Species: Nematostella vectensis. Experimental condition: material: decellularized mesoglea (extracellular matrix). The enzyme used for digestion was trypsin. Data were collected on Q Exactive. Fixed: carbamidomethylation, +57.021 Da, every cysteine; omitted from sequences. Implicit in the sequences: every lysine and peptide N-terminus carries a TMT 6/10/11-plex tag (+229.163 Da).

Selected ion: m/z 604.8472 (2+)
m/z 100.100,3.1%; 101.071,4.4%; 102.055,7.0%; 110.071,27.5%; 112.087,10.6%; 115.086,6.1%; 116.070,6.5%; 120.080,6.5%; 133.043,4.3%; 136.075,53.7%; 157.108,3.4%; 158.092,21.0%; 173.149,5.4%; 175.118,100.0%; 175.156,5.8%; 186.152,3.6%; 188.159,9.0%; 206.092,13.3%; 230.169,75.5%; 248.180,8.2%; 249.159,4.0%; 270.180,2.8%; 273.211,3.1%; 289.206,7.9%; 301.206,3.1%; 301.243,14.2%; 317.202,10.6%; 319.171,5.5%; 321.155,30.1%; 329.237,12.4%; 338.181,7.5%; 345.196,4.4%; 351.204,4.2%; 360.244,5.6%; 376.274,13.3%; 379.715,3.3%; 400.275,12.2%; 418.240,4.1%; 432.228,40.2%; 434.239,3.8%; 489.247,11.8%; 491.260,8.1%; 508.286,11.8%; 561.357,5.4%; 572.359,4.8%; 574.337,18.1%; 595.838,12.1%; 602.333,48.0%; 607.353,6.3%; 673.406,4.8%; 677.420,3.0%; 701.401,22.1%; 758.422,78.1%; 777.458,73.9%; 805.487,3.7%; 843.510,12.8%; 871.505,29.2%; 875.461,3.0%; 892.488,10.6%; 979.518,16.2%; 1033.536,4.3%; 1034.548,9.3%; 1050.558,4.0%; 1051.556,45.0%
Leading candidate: SDGLVGLYR (possible, 50%) or SDGIVGLYR (possible, 50%)
I/L variants: identical fragment masses.
Peak annotations (best match):
m/z 100.100,3.1% = ?; 101.071,4.4% = ?; 102.055,7.0% = ?; 110.071,27.5% = ?; 112.087,10.6% = immonium R-NH3; 115.086,6.1% = ?; 116.070,6.5% = ?; 120.080,6.5% = ?; 133.043,4.3% = ?; 136.075,53.7% = immonium Y; 157.108,3.4% = y1-H2O+; 158.092,21.0% = y1-NH3+; 173.149,5.4% = ?; 175.118,100.0% = y1+; 175.156,5.8% = ?; 186.152,3.6% = ?; 188.159,9.0% = ?; 206.092,13.3% = ?; 230.169,75.5% = whole tag; 248.180,8.2% = ?; 249.159,4.0% = ?; 270.180,2.8% = int. GLV; 273.211,3.1% = ?; 289.206,7.9% = a1+; 301.206,3.1% = ?; 301.243,14.2% = ?; 317.202,10.6% = b1+; 319.171,5.5% = ?; 321.155,30.1% = y2-NH3+; 329.237,12.4% = ?; 338.181,7.5% = y2+; 345.196,4.4% = ?; 351.204,4.2% = ?; 360.244,5.6% = ?; 376.274,13.3% = ?; 379.715,3.3% = ?; 400.275,12.2% = ?; 418.240,4.1% = ?; 432.228,40.2% = b2+; 434.239,3.8% = y3-NH3+; 489.247,11.8% = b3+; 491.260,8.1% = y4-NH3+; 508.286,11.8% = y4+; 561.357,5.4% = ?; 572.359,4.8% = ?; 574.337,18.1% = a4+; 595.838,12.1% = precursor-H2O++; 602.333,48.0% = b4+; 607.353,6.3% = y5+; 673.406,4.8% = a5+; 677.420,3.0% = ?; 701.401,22.1% = b5+; 758.422,78.1% = b6+; 777.458,73.9% = y7+; 805.487,3.7% = ?; 843.510,12.8% = a7+; 871.505,29.2% = b7+; 875.461,3.0% = y8-NH3+; 892.488,10.6% = y8+; 979.518,16.2% = ?; 1033.536,4.3% = ?; 1034.548,9.3% = ?; 1050.558,4.0% = ?; 1051.556,45.0% = ?